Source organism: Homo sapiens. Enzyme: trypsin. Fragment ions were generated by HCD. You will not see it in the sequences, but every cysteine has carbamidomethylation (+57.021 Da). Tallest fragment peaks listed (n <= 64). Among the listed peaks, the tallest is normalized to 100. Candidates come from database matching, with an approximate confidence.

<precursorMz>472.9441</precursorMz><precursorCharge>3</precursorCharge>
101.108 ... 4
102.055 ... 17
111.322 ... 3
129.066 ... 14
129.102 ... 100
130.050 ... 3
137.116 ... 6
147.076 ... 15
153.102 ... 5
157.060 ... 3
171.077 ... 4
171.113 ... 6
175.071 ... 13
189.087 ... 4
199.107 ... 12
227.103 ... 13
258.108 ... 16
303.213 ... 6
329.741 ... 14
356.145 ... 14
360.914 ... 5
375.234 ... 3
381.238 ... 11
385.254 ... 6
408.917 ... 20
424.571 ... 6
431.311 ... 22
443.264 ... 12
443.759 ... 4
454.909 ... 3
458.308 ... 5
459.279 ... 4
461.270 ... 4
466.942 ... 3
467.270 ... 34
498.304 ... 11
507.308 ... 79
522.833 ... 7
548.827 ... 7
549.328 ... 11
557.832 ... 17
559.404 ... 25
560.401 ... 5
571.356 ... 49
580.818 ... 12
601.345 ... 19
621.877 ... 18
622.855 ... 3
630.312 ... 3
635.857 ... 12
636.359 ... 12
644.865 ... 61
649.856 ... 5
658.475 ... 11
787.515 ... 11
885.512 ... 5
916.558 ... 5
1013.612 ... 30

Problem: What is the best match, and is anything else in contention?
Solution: KSSTPEEVKKRK
Probability: 0.99

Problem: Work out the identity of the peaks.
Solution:
101.108 → a1
102.055 → imm(E)
129.102 → y1-18
147.076 → int(SS-28)
157.060 → int(SS-18)
171.077 → int(ST-18)
175.071 → int(SS)
189.087 → int(ST)
199.107 → b2-17
227.103 → int(PE)
303.213 → y2
329.741 → y5^2+
356.145 → int(PEE)
385.254 → y6-18^2+
431.311 → y3
466.942 → prec-18^3+
467.270 → prec-17^3+
498.304 → y8-18^2+
507.308 → y8^2+
548.827 → y9-18^2+
549.328 → y9-17^2+
557.832 → y9^2+
559.404 → y4
601.345 → y10^2+
630.312 → b6
635.857 → b11^2+
636.359 → y11-17^2+
644.865 → y11^2+
658.475 → y5
787.515 → y6
916.558 → y7
1013.612 → y8

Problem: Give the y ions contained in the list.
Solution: y2, y3, y4, y5, y6, y7, y8, y9, y10 and y11.

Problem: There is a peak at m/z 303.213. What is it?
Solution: You are looking at y2 at m/z 303.213, which corresponds to the last 2 residues (RK), charge 1+.

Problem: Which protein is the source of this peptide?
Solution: Cofilin-1 (CFL1, P23528), residues 22 to 33.

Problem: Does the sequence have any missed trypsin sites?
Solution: The number of missed sites is 4: after K1, K9, K10 and R11.